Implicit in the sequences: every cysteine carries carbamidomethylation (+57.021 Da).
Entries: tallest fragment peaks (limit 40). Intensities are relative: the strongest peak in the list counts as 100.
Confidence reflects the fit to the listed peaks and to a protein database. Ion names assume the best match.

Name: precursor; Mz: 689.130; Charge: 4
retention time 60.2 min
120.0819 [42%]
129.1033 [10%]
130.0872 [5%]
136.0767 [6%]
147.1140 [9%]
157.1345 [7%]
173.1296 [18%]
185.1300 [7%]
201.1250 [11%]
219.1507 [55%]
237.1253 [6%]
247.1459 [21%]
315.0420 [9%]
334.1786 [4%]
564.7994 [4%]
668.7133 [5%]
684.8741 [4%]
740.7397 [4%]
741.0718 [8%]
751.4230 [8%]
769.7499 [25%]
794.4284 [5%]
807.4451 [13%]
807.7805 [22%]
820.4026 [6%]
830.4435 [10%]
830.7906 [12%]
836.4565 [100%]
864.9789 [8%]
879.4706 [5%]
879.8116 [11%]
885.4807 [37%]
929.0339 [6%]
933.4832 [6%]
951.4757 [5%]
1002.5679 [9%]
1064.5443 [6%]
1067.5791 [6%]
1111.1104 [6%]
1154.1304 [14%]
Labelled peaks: y_21+++ at 836.4565, a_2 at 219.1507, immonium F at 120.0819, y_22+++ at 885.4807, y_19+++ at 769.7499, y_20+++ isotope at 807.7805, b_2 at 247.1459, int SL-CO at 173.1296, y_19++ at 1154.1304, y_20+++ at 807.4451, int SL at 201.1250, y_1-H2O at 129.1033, y_1 at 147.1140, y_16++ at 1002.5679, y_18+++ isotope at 741.0718, y_12++ at 751.4230, y_14++ at 864.9789, y_15++ at 929.0339, y_16+++ at 668.7133, y_1-NH3 at 130.0872, y_9-NH3++ at 564.7994, y_18+++ at 740.7397, prec-NH3++++ at 684.8741, b_3 at 334.1786
Candidates:
1) VFSLSSEFKNITVREEEKLELQK (90%)
Formula: C123H201N31O40 | Intensity explained: 80% | Bond coverage: 10 of 22 | Protein match: U5 small nuclear ribonucleoprotein 200 kDa helicase (SNRNP200, O75643) | Location: 1017-1039 | Species: Homo sapiens | Neutral mass: 2752.491 Da | Order taken from the database: S6-E7, N10-I11, T12-Q22

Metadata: Species: Homo sapiens. Enzyme: trypsin. The spectra were recorded with HCD fragmentation.